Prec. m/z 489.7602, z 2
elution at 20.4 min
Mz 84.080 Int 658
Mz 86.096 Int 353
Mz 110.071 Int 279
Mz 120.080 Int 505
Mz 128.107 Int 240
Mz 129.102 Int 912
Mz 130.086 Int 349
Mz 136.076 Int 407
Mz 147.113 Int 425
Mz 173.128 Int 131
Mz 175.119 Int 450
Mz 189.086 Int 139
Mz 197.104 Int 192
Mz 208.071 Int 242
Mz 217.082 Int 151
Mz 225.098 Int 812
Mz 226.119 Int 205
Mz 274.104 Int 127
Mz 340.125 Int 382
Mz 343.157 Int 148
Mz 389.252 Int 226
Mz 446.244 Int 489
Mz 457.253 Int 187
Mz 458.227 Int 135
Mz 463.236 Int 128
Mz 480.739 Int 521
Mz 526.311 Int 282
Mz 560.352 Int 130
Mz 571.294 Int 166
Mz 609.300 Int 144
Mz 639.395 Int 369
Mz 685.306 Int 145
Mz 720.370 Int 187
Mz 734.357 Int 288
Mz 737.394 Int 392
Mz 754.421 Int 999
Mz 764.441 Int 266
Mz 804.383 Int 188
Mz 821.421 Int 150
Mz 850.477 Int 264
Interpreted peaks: 175.119 (y1+ +R); 389.252 (y3+ +LT); 526.311 (y4+ +H); 639.395 (y5+ +L); 754.421 (y6+ +D); 446.244 (y7++ +H); 225.098 (b2+ +SH); 340.125 (b3+ +D); 737.394 (y6-NH3+); 197.104 (a2+); 86.096 (L/I immonium); 110.071 (H immonium)
Peptide call: SHDLHLTR
Estimated confidence: 99%
Not ruled out: none in contention
Precursor mass error: +1.6 ppm
Explained intensity: 41%
Backbone bonds with an ion: 6 of 7
From protein: Elongation factor G (fusA, A0A0S3UJJ2)
Taxon: Prevotella intermedia
Neutral mass: 977.506 Da
Specificity: one end was not made by the enzyme
Residues whose order the peaks leave open: L6-T7

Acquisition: Species: Prevotella intermedia ATCC 25611 = DSM 20706. Digestion: trypsin. The mass spectrometer used for acquisition was Orbitrap Fusion Lumos.